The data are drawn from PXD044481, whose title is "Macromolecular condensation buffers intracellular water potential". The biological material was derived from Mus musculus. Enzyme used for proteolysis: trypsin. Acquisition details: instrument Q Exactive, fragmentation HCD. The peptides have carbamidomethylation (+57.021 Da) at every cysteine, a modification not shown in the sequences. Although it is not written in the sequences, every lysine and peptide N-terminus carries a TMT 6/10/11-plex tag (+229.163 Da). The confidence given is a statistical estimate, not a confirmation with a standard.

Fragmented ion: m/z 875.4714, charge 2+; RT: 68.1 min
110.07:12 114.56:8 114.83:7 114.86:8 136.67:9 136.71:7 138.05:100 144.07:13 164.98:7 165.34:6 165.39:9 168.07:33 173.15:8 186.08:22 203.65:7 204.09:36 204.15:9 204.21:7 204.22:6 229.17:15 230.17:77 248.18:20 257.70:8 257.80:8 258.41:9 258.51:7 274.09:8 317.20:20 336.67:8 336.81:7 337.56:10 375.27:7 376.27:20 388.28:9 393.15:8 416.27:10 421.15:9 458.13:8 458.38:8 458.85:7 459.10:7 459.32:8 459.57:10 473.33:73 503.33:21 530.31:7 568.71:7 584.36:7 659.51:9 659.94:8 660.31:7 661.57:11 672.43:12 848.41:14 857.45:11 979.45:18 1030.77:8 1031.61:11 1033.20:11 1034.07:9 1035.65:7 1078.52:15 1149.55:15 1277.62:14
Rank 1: SVNCGTMVAQPK (confident)
Mods: only the fixed ones
Elemental formula: C68[13C]8H130N18[15N]2O22S2
Calculated mass: 1748.9319 Da
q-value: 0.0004
Protein: Septin (Septin7, E9Q1G8)
Protein's organism: Mus musculus
Neutral mass: 1748.928 Da
Assignments: {"intact tag": 230.17, "b1": 317.20, "y1": 376.27, "a2": 388.28, "b2": 416.27, "y2": 473.33, "b3": 530.31, "y3-17": 584.36, "y4": 672.43, "b6": 848.41, "b7": 979.45, "b8": 1078.52, "b9": 1149.55, "b10": 1277.62}